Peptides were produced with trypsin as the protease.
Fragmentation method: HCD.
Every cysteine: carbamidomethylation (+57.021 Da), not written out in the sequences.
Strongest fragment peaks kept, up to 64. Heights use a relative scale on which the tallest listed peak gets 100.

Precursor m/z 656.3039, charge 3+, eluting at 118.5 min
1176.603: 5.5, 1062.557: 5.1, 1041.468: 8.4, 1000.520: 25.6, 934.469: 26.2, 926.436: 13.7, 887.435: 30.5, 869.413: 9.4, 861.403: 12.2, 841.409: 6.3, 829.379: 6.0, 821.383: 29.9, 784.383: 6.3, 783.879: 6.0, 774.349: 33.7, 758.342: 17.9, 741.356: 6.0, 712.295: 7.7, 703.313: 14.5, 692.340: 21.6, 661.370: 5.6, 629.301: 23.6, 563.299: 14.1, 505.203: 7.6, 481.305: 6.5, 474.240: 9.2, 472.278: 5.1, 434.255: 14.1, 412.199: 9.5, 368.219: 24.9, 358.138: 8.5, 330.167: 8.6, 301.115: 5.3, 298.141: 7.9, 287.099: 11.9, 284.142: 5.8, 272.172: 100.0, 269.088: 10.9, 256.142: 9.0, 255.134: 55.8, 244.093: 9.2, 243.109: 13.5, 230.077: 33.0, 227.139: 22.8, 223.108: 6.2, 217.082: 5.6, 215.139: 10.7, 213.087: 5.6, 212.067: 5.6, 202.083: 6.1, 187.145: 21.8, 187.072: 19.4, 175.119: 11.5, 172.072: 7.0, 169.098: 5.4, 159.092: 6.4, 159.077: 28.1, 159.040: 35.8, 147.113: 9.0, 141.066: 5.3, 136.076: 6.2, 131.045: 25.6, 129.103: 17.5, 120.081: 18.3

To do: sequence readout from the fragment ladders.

The precursor has m/z 656.3039 and charge 3+, which gives a neutral mass of 1965.890 Da.

Stepping through the y ions from the C-terminus, beginning from water plus a proton (19.018):
y1 147.113: +128.095 = K
y3 434.255: +287.142 = perhaps M + R, or T + W (order unknown)
y4 563.299: +129.044 = E
y5 692.340: +129.041 = E
y6 821.383: +129.043 = E
y7 934.469: +113.086 = L/I
y8 1062.557: +128.088 = K
y9 1176.603: +114.046 = N
Remainder from the last y ion to MH+: 790.29 = an unresolved gap

We read the b series from the N-terminus, starting from a proton (1.007):
b1 159.040: +158.033 = D with the terminal +43.01
b2 230.077: +71.037 = A
b3 287.099: +57.022 = G

Across the two ladders, b 287.099 to the complement of y 1176.603: 504.20 = an unresolved gap

These singly charged ions give only part of the sequence: [+43.0058]-DAG{504.20}NKLEEE{287.142}K. Any L could be I.

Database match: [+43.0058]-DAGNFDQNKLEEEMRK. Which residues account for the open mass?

The gap of 504.20 is NFDQ, calculated 504.197.
The gap of 287.142 is MR, calculated 287.142.
Whole peptide: calculated 1965.885 Da, measured 1965.890.

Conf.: high, 99%
What each peak is: 147.11: y_1+; 434.26: y_3+; 563.30: y_4+; 692.34: y_5+; 821.38: y_6+; 934.47: y_7+; 1062.56: y_8+; 1176.60: y_9+; 783.88: y_12++; 869.41: y_14++; 159.04: b_1+; 230.08: b_2+; 287.10: b_3+; 129.10: y_1-H2O+; 212.07: b_2-H2O+; 269.09: b_3-H2O+; 131.05: a_1+; 202.08: a_2+; 243.11: int. AGN; 358.14: int. DQN; 505.20: int. NFDQ; 120.08: F immonium; 784.38: y_12++ isotope